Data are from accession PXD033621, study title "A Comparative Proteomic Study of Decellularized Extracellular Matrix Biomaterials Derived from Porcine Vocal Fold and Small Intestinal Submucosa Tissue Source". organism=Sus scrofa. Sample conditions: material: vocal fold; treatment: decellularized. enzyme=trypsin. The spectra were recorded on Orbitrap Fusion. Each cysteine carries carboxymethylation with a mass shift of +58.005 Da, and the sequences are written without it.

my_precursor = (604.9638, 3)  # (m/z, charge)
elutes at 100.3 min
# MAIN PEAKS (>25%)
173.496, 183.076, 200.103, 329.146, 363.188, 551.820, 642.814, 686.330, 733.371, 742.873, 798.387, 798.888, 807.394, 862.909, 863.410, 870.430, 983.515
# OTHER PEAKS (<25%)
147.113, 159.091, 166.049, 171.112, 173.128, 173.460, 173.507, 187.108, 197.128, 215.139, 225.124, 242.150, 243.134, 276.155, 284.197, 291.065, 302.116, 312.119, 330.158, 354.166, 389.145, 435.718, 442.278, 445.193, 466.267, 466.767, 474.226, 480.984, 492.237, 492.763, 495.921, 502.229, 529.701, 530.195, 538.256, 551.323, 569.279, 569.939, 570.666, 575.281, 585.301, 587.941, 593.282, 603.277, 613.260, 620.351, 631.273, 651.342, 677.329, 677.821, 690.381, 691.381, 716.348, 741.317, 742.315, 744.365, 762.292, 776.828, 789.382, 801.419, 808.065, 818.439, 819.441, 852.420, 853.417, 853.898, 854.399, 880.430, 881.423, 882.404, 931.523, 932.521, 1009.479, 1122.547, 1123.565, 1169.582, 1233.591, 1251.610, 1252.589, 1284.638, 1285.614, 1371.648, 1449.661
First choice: AQELSDWIHQLESEK
Conf.: 99%
Close rivals: nothing close
Calculated mass: 1811.8690 Da | Matched intensity: 62% | Bond coverage: 11 of 14 | Protein match: Troponin T, slow skeletal muscle (TNNT1, Q75ZZ6) | Protein positions: 207-221 | Organism: Sus scrofa
Peak labels: 147.11 y1 | 276.16 y2 | 363.19 y3 | 733.37 y6 | 870.43 y7 | 435.72 y7++ | 983.52 y8 | 585.30 y9++ | 642.81 y10++ | 1371.65 y11 | 686.33 y11++ | 742.87 y12++ | 807.39 y13++ | 200.10 b2 | 329.15 b3 | 716.35 y6-NH3 | 852.42 y7-H2O | 677.33 y11-H2O++ | 677.82 y11-NH3++ | 798.39 y13-H2O++ | 862.91 y14-NH3++ | 183.08 b2-NH3 | 312.12 b3-NH3 | 215.14 int EL-CO | 225.12 int EL-H2O | 242.15 int QL | 243.13 int EL | 302.12 int DW | 389.15 int SDW | 445.19 int ELSD | 502.23 int LSDW | 159.09 imm. W | 798.89 y13-H2O++ isotope | 863.41 y14-NH3++ isotope